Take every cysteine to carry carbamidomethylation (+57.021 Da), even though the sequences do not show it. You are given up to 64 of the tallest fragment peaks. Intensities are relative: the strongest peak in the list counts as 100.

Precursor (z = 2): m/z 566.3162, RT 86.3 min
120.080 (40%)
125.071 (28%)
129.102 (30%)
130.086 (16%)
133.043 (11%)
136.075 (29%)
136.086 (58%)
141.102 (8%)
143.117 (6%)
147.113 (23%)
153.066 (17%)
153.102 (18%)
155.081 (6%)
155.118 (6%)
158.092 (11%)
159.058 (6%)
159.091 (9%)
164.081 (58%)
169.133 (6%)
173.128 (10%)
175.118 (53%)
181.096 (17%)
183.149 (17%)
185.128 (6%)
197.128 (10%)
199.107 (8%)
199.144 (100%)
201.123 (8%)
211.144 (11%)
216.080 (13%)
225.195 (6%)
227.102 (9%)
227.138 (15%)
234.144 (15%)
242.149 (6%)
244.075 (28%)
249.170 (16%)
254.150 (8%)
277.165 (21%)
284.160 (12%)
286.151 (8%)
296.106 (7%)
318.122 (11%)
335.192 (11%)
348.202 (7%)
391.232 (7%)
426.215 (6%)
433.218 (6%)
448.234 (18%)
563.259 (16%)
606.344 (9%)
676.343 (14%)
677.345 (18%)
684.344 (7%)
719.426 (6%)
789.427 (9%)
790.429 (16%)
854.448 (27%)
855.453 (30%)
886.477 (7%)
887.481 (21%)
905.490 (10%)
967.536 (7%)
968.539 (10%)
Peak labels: 129.10 -> y1-H2O, 130.09 -> y1-NH3, 147.11 -> y1, 199.14 -> a2, 227.14 -> b2, 234.14 -> y2, 284.16 -> b3, 335.19 -> y3, 606.34 -> y6, 719.43 -> y7, 887.48 -> y9-H2O, 905.49 -> y9
Putative peptide: [+26.0157]-SLGEISALTSK [moderate]

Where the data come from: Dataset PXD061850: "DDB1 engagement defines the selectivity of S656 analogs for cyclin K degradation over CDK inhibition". Sample origin: Homo sapiens. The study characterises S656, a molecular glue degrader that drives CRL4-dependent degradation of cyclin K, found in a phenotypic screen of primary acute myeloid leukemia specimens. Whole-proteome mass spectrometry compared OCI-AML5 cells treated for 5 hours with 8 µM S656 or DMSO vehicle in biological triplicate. Experimental condition: strain: OCI-AML5; material: cells. Protease for the digest: trypsin. Fragmentation was carried out by HCD, with Q Exactive HF as the instrument.